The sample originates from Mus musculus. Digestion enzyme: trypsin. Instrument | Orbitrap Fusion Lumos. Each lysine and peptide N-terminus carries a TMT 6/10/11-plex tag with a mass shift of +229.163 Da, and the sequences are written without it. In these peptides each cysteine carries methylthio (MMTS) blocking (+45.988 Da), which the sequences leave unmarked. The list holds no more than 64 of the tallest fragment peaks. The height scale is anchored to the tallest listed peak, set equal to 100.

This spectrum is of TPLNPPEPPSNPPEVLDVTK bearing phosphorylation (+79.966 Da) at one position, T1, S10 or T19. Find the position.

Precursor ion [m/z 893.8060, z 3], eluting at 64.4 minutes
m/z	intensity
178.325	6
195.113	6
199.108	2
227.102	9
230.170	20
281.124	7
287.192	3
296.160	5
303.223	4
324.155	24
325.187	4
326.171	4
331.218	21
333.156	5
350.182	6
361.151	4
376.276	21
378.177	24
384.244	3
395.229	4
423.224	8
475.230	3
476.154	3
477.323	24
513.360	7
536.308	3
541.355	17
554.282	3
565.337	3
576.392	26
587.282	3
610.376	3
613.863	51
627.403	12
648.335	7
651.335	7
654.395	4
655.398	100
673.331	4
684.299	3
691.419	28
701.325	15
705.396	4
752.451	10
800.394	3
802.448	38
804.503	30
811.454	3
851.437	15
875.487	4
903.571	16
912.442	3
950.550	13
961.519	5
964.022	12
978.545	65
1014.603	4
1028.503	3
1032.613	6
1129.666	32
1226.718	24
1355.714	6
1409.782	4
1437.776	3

S10 fits b(1) at 331.218, b(4) at 655.398 and b(7) at 978.545; the alternative, T1, fails to. S10, not T19, is consistent with y(9)²⁺ at 613.863, y(5) at 804.503 and y(8) at 1129.666. The modification resides on S10; written in full, TPLNPPEPPS[Phospho]NPPEVLDVTK.

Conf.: confident, 99%
Fragment assignments: 195.113 = internal-PP; 199.108 = internal-PE-CO; 227.102 = internal-PE; 230.170 = intact tag; 303.223 = a(1); 324.155 = internal-PPE; 325.187 = internal-PLN; 326.171 = internal-PEV; 331.218 = b(1); 376.276 = y(1); 423.224 = internal-PPEV; 476.154 = internal-PPS[Phospho]N; 477.323 = y(2); 513.360 = a(3); 536.308 = internal-PPEVL; 541.355 = b(3); 554.282 = internal-PEVLD; 565.337 = y(8)²⁺; 576.392 = y(3); 613.863 = y(9)²⁺; 627.403 = a(4); 648.335 = internal-PLNPPE; 651.335 = internal-PPEVLD; 655.398 = b(4); 691.419 = y(4); 705.396 = y(11)-H3PO4²⁺; 752.451 = b(5); 802.448 = y(13)-H3PO4²⁺; 804.503 = y(5); 851.437 = y(13)²⁺; 903.571 = y(6); 950.550 = a(7); 961.519 = b(7)-NH3; 964.022 = y(16)-H3PO4²⁺; 978.545 = b(7); 1014.603 = y(7)-H2O; 1032.613 = y(7); 1129.666 = y(8); 1226.718 = y(9); 1355.714 = b(11)-H3PO4; 1409.782 = y(11)-H3PO4